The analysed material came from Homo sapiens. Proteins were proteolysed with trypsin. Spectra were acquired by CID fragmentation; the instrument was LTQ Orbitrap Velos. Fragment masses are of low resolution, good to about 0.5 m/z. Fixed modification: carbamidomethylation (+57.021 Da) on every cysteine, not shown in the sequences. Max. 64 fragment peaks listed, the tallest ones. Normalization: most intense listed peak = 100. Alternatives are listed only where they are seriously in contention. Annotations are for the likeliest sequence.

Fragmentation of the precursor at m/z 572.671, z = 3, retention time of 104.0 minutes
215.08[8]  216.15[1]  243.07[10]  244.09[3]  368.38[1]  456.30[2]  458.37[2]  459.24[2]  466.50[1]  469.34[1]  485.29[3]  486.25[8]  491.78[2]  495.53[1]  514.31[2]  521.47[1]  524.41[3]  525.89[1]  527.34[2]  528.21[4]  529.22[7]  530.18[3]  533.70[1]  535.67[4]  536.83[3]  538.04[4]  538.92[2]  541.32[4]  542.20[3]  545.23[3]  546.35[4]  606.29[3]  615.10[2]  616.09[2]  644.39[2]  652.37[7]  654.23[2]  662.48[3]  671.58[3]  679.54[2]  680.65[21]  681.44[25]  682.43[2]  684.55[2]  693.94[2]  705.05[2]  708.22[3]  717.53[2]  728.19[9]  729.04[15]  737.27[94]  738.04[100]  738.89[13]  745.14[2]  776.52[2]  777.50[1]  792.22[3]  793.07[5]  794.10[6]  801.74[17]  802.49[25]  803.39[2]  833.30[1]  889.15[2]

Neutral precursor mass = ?
The expression (m/z − 1.00728) × 3 evaluates to 1714.991 Da.

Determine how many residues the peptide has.
Number of residues: 14.

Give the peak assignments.
529.22 y4, 652.37 y10++, 680.65 y11++ +G, 737.27 y12++ +L, 801.74 y13++ +E, 243.07 b2 +IE, 728.19 b6, 215.08 a2, 530.18 y4 isotope

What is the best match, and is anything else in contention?
IELGWEVIK(+4)DHLQK(+4) [very strong, 99%]

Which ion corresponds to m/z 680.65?
At m/z 680.65: y11++, corresponding to the last 11 residues (GWEVIKDHLQK), charge 2+.

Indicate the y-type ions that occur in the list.
y4, y10, y11, y12 and y13.